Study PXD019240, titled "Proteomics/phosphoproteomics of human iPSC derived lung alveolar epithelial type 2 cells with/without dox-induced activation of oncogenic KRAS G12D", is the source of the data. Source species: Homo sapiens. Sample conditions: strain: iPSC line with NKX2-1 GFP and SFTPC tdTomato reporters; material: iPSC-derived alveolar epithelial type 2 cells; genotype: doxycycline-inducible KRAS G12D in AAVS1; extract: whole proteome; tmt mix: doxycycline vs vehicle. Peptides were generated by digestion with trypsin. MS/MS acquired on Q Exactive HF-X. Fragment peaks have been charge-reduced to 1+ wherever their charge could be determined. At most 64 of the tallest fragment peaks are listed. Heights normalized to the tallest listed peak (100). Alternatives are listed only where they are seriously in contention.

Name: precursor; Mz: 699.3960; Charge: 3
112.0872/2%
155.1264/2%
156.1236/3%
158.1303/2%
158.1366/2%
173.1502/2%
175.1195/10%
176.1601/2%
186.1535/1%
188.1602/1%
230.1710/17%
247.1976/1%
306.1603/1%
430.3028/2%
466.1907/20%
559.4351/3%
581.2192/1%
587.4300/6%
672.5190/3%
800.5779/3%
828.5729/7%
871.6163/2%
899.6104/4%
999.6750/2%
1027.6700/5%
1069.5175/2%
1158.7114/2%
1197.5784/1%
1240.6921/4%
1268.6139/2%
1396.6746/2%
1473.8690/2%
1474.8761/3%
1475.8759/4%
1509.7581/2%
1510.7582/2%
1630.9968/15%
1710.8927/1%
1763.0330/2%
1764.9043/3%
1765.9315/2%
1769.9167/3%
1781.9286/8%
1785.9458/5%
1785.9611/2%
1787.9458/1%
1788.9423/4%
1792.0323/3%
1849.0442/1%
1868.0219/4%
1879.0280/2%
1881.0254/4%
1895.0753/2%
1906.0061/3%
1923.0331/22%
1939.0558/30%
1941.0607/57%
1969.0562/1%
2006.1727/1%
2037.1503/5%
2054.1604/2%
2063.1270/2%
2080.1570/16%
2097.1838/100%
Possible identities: {"(+229.16)-K(+229.16)LQAQMK(+229.16)DC(+57.02)MR": "99%"}
PTMs: a TMT 6/10/11-plex tag on the N-terminus, a TMT 6/10/11-plex tag on K1, a TMT 6/10/11-plex tag on K7 and carbamidomethylation on C9
Molecular formula: C80[13C]12H161N22[15N]3O23S3
Theoretical neutral mass: 2095.1673 Da
Error: -0.5 ppm
Bond coverage: 10 of 10
Protein match: Myosin-9 (MYH9, P35579)
Location: 1642-1652
Fragment assignments: 112.0872: immonium R-NH3, 175.1195: y1, 230.1710: intact tag, 306.1603: y2, 466.1907: y3, 559.4351: a1, 581.2192: y4, 587.4300: b1, 672.5190: a2, 800.5779: a3, 828.5729: b3, 871.6163: a4, 899.6104: b4, 999.6750: a5, 1027.6700: b5, 1069.5175: y6, 1158.7114: b6, 1197.5784: y7, 1268.6139: y8, 1396.6746: y9, 1509.7581: y10, 1510.7582: y10 M+1, 1630.9968: b8